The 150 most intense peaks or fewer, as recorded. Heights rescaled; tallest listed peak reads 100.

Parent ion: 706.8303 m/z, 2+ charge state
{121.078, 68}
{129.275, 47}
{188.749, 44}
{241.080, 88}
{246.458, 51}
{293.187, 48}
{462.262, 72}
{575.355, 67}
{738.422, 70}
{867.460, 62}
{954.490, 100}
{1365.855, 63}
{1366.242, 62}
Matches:
#1 EEEASEYISISR (fairly confident, 90%)
Calculated mass: 1411.6467 Da | Intensity explained: 54% | From protein: Aminotransferase class I/classII large domain-containing protein (LOC112275594, A0A2K1L488) | Species: Physcomitrium patens | Precursor neutral mass: 1411.646 Da
Annotated peaks: y4 at 462.262, y5 +I at 575.355, y6 +Y at 738.422, y7 +E at 867.460, y8 +S at 954.490, b2-18 at 241.080

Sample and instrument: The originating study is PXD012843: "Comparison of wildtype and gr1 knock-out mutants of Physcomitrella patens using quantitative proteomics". The material is from Physcomitrium patens. Conditions of this sample: material: protonema; treatment: high light; time: 1 h; mixed genotypes: wild type background (plastid roGFP2 sensor line) and gr1 knockout. Peptides were generated by digestion with trypsin. Setup: Q Exactive, HCD.